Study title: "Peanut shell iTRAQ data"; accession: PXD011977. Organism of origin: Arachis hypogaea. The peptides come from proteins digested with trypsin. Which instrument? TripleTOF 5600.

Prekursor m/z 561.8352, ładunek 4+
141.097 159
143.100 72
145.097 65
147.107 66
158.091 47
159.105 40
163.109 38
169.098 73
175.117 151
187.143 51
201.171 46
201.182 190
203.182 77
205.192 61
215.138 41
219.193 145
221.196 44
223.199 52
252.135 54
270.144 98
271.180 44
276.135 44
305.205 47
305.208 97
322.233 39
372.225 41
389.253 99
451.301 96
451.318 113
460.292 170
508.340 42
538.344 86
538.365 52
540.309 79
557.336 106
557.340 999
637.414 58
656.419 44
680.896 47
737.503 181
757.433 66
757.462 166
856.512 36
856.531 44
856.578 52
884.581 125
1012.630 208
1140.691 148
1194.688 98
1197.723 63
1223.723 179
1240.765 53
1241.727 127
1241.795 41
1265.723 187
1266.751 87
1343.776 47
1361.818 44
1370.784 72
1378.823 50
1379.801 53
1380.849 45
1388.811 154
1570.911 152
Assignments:
- 158.091: y1-NH3
- 169.098: internal-PA
- 175.117: y1
- 187.143: internal-TL-CO
- 215.138: internal-TL
- 252.135: internal-PAT-H2O
- 270.144: internal-PAT
- 271.180: y2-NH3
- 276.135: internal-FQ
- 372.225: y3-NH3
- 389.253: y3
- 460.292: y4
- 540.309: y5-NH3
- 557.336: precursor-H2O⁴⁺
- 557.340: y5
- 656.419: y6
- 680.896: y12²⁺
- 737.503: b1
- 757.462: y7
- 856.531: y8
- 856.578: a2
- 884.581: b2
- 1012.630: b3
- 1140.691: b4
- 1223.723: b5-H2O
- 1241.727: b5
- 1370.784: b6-H2O
- 1388.811: b6
- 1570.911: b8-H2O
Candidate: [+304.2054]-K[+304.2054]FQQTFVTVPATLR
ID confidence: 99%
Competing matches: nothing close
Molecular formula: C90[13C]14H170N26[15N]2O26
Mass error: -6.0 ppm
Precursor neutral mass: 2243.312 Da
Probable co-eluting peptide: [+304.2054]-AK[+304.2054]GEAEAILLVSK[+304.2054] [z=4] - y1 451.318, y3 637.414, b6 1194.688, b7 1265.723, b8 1378.823